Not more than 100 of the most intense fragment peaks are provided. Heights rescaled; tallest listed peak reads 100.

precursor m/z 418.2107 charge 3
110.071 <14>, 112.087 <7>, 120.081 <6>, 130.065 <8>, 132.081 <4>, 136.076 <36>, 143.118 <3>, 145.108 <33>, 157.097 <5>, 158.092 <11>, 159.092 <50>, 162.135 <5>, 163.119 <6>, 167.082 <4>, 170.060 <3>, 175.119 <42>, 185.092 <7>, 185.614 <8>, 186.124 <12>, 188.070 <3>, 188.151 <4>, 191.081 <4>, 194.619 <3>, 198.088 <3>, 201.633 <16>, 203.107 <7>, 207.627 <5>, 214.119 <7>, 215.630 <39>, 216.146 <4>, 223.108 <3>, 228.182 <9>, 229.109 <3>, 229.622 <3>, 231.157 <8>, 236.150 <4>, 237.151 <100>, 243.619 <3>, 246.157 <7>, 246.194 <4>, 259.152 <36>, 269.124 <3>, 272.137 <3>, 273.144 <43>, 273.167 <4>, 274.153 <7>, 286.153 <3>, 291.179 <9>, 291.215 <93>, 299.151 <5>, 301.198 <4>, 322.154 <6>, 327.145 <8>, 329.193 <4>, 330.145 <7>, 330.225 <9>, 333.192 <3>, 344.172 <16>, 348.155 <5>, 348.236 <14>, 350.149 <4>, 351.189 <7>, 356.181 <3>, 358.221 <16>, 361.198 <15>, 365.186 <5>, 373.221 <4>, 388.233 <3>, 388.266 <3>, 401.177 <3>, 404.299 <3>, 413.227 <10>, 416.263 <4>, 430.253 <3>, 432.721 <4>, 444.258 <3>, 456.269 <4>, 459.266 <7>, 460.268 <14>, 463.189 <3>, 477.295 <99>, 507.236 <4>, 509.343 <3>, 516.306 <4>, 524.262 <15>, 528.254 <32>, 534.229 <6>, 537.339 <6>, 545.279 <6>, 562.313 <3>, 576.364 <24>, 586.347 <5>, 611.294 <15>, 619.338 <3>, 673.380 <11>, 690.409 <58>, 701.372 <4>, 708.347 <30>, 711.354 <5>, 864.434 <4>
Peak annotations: y1 175.12; y2 361.20; y3 524.26; y4 611.29; y5 708.35; b1 274.15; b2 430.25; b2(2+) 215.63; b3 545.28; b3(2+) 273.14; b5(2+) 365.19; y1-NH3 158.09; y2-NH3 344.17; y3-NH3 507.24; b2-NH3 413.23; b3-NH3 528.25; b5-H2O 711.35; b5-H2O(2+) 356.18; a1 246.16; PSY-H2O internal 330.15; PSY internal 348.16; imm. R-NH3 112.09; imm. Y 136.08; imm. W 159.09; whole tag 145.11
Candidates, best first: {"(+144.10)-ERDPSYWR": "99%"}
Elemental formula: C53[13C]3H81N16[15N]O16 | Explained intensity: 36% | Bonds covered: 7 of 7 | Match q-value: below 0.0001 | Measured neutral mass: 1251.610 Da

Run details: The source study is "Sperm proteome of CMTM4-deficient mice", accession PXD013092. Organism(s): Mus musculus. Experimental condition: material: sperm; itraq mix: Cmtm4 knockout and wild type. The enzyme used for digestion was trypsin. Data acquired on Q Exactive.